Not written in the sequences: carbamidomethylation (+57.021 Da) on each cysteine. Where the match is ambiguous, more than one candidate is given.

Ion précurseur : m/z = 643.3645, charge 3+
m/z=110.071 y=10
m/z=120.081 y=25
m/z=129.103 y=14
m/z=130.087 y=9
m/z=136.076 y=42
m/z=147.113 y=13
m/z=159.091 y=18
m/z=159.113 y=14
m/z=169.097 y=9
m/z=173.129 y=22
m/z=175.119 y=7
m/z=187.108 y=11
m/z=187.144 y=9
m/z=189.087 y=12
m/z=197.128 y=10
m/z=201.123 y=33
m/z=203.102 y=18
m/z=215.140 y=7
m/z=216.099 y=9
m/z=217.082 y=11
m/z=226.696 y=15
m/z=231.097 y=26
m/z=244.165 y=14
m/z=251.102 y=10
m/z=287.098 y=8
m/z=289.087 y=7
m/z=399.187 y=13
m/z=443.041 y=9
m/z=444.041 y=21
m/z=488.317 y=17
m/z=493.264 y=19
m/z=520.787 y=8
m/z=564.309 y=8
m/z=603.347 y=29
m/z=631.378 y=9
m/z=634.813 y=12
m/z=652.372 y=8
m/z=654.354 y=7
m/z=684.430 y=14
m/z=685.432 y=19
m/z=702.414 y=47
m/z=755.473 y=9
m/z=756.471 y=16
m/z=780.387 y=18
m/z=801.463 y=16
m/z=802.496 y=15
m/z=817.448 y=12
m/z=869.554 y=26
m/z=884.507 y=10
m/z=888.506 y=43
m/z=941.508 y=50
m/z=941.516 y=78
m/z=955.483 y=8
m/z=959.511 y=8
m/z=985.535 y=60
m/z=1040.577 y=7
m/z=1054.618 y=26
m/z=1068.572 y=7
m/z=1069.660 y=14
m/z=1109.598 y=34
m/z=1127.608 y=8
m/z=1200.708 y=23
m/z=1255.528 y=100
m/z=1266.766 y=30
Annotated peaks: 147.113 y1; 244.165 y2; 187.108 y3^2; 884.507 y8; 941.516 y9; 1054.618 y10; 129.103 y1-18; 130.087 y1-17; 120.081 imm(F)
Shortlist:
1. GLGFLRTELGLDLGLEPK (confidence 55%)
Neutral mass: 1927.072 Da

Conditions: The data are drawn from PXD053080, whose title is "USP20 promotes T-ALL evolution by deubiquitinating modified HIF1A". The biological material was derived from Homo sapiens. Sample conditions: material: cell lysate immunoprecipitate; genotype: USP20-Flag overexpression; treatment: control IgG pull-down. Digestion enzyme: trypsin. The data come from Orbitrap Exploris 480. Charge deconvolution was applied to those fragments whose charge was readable.